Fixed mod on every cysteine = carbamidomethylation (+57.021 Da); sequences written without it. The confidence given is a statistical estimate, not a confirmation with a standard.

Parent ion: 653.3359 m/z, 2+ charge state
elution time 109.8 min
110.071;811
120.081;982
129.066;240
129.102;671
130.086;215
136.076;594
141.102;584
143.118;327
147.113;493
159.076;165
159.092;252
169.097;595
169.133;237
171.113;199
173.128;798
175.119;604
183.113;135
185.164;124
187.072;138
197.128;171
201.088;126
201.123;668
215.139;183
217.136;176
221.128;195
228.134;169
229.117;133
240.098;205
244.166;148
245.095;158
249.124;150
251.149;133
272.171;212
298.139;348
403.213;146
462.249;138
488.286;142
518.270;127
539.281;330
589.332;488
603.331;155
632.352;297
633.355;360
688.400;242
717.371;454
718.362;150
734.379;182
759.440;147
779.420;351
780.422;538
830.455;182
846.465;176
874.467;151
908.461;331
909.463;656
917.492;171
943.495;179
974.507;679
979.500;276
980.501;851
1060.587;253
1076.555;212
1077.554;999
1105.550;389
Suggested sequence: SLMGSINSIMPR
Probability correct: 0.99
Formula: C54H96N16O17S2; Calculated mass: 1304.6581 Da; Precursor mass error: -0.6 ppm; Explained intensity: 22%; Bonds covered: 9 of 11; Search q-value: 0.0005; Organism: Mus musculus
Fragment ions: 173.13 a2; 175.12 y1; 183.11 b2-H2O; 201.12 b2; 272.17 y2; 403.21 y3; 603.33 y5; 717.37 y6; 830.46 y7; 917.49 y8; 974.51 y9; 1105.55 y10

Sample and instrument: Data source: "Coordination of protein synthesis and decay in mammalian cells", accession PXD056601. Sample origin: Mus musculus. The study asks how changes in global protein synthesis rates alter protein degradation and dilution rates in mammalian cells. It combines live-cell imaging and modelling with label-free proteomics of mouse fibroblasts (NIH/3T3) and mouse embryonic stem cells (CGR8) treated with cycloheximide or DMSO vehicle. The proteins were cleaved with trypsin. Note that the data were acquired on Orbitrap Exploris 480 with HCD fragmentation.